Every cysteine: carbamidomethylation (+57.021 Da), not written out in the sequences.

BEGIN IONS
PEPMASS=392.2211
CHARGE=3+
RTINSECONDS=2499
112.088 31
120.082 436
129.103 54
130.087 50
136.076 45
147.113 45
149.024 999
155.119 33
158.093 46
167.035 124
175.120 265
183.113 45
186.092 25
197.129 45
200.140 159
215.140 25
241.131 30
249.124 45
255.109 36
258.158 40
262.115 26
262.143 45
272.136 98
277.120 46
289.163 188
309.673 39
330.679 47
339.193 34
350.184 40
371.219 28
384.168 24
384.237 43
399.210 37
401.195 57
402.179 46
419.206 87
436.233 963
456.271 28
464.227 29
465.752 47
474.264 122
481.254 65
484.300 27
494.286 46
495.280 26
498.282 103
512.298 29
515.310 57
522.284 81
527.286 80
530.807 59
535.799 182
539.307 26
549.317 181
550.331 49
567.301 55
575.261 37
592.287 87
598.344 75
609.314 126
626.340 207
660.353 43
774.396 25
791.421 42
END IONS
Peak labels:
y1+ 175.120
y2+ 289.163
y3+ 436.233
y4+ 549.317
y5++ 339.193
y6+ 791.421
y7++ 474.264
y8++ 530.807
b3+ 384.237
b4+ 498.282
b5+ 626.340
y1-NH3+ 158.093
y2-NH3+ 272.136
y3-NH3+ 419.206
y5-NH3+ 660.353
y5-NH3++ 330.679
y6-NH3+ 774.396
y7-NH3++ 465.752
b4-NH3+ 481.254
b4-NH3++ 241.131
b5-NH3+ 609.314
a2+ 200.140
a5+ 598.344
internal RNQ 399.210
internal LRNQ 512.298
immonium R-NH3 112.088
immonium F 120.082
Likeliest peptide: NLRNQLFNR (very high, 99%)
Molecular formula: C50H83N19O14
Mass error: +4.1 ppm
Explained intensity: 56%
Bond coverage: 8 of 8
Protein's organism: Homo sapiens
Neutral mass: 1173.641 Da

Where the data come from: Sample organism: Homo sapiens. Enzyme used for proteolysis: trypsin. MS2 fragmentation method: HCD.